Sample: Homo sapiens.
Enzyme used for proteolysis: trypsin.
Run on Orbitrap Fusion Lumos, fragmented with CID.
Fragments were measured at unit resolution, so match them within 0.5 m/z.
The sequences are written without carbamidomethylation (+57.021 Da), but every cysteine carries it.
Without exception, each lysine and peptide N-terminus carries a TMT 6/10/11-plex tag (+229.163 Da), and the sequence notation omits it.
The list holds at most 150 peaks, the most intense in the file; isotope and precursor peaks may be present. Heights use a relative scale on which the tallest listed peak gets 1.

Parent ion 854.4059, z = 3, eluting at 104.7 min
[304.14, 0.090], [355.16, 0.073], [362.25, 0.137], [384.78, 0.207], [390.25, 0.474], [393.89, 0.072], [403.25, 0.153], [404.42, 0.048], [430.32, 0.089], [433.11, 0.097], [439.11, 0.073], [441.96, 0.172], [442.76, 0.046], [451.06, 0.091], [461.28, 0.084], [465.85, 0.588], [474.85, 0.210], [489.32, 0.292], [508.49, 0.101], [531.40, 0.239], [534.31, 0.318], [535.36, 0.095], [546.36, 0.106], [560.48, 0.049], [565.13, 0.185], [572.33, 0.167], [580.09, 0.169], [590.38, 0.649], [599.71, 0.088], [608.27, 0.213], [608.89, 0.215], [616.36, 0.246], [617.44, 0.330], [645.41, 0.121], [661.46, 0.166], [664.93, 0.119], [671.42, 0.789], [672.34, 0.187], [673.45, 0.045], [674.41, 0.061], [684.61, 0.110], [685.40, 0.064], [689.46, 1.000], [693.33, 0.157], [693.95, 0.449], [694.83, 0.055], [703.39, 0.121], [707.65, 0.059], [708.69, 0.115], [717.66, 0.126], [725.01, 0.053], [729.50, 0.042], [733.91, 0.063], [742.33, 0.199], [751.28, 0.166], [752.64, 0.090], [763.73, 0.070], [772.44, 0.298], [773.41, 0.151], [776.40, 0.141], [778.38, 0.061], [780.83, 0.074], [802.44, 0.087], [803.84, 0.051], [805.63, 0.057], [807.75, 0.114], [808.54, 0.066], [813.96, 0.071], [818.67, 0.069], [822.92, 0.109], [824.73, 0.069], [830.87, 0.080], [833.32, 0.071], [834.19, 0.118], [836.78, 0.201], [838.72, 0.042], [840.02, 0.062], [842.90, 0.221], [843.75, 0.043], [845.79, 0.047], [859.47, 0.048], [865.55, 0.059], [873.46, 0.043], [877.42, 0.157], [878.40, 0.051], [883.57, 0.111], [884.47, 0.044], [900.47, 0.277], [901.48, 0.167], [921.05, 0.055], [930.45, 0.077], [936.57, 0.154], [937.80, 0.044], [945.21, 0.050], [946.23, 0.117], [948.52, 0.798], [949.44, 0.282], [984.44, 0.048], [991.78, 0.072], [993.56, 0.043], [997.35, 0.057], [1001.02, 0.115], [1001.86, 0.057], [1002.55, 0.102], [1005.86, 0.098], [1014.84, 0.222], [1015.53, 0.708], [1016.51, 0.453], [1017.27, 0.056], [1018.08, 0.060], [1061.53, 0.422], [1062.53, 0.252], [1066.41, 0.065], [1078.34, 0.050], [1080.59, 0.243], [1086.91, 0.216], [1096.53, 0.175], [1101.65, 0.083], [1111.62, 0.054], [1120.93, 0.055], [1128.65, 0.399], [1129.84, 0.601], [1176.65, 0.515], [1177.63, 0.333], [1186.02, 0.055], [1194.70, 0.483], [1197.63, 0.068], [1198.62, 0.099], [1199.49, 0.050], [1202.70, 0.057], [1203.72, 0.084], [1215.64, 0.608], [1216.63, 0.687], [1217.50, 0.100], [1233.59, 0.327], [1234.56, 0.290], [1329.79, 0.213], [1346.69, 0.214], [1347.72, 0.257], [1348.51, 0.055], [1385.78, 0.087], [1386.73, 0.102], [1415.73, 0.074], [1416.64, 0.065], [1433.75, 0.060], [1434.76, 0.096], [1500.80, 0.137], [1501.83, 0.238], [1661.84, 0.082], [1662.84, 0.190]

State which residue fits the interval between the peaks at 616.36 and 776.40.
The difference is 160.04, which corresponds to cysteine (C) with carbamidomethylation, residue mass 160.03.

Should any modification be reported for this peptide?
The answer is no.

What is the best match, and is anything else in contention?
CPECTAIDGLSLDQTHMVER [secure]

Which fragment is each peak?
y2+	304.14
y3+	403.25
y4+	534.31
y5+	671.42
y6+	772.44
y7+	900.47
y8+	1015.53
y8++	508.49
y9+	1128.65
y10+	1215.64
y10++	608.27
y12+	1385.78
y12++	693.33
y13+	1500.80
y14++	807.75
y15++	842.90
y19++	1086.91
b1+	390.25
b3+	616.36
b4+	776.40
b5+	877.42
b6+	948.52
b7+	1061.53
b8+	1176.65
b9+	1233.59
b9++	617.44
b10+	1346.69
b11+	1433.75
b11++	717.66
b13+	1661.84
b15++	946.23
b16++	1014.84
b18++	1129.84
y9-NH3+	1111.62
y10-H2O+	1197.63
y10-NH3+	1198.62
b5-H2O+	859.47
b6-H2O+	930.45
b11-H2O+	1415.73
a1+	362.25
y11++ or b10-H2O++	664.93
y3+ iso1	404.42
y4+ iso1	535.36
y5+ iso1	672.34
y6+ iso1	773.41
b5+ iso1	878.40
y7+ iso1	901.48
b6+ iso1	949.44
y8+ iso1	1016.51
b7+ iso1	1062.53
b8+ iso1	1177.63
y10-NH3+ iso1	1199.49
b9+ iso1	1234.56
b11-H2O+ iso1	1416.64